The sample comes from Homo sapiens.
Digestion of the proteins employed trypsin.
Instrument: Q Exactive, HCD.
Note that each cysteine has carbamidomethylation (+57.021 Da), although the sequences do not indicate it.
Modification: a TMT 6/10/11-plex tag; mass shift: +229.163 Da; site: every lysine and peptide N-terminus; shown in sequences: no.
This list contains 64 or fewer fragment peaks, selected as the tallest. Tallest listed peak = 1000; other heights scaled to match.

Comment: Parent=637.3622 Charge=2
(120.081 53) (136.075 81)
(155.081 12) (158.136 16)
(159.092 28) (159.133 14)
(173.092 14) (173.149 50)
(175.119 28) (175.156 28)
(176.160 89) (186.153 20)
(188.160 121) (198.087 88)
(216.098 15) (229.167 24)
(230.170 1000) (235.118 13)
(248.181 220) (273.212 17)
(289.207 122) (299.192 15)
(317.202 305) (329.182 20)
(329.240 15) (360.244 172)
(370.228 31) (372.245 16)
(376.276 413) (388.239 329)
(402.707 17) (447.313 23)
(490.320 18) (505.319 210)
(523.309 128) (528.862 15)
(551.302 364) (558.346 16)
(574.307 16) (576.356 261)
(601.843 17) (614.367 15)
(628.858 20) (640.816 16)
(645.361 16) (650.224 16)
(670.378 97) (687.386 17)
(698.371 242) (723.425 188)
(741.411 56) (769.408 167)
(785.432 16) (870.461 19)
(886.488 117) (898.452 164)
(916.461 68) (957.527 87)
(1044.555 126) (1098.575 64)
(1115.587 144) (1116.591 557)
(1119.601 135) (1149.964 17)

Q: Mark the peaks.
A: {"y1": 376.276, "y2": 505.319, "y3": 576.356, "y4": 723.425, "y5": 886.488, "y6": 957.527, "b1": 317.202, "b2": 388.239, "b3": 551.302, "b4": 698.371, "b5": 769.408, "b6": 898.452, "y3-18": 558.346, "b2-18": 370.228, "a1": 289.207, "a2": 360.244, "a3": 523.309, "a4": 670.378, "a5": 741.411, "a6": 870.461, "imm(F)": 120.081, "imm(Y)": 136.075, "intact tag": 230.170}

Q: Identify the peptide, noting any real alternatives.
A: SAYFAEK 99%

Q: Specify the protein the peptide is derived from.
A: Annexin A4 (ANXA4, P09525), residues 247 to 253.

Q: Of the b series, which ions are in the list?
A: b1, b2, b3, b4, b5 and b6.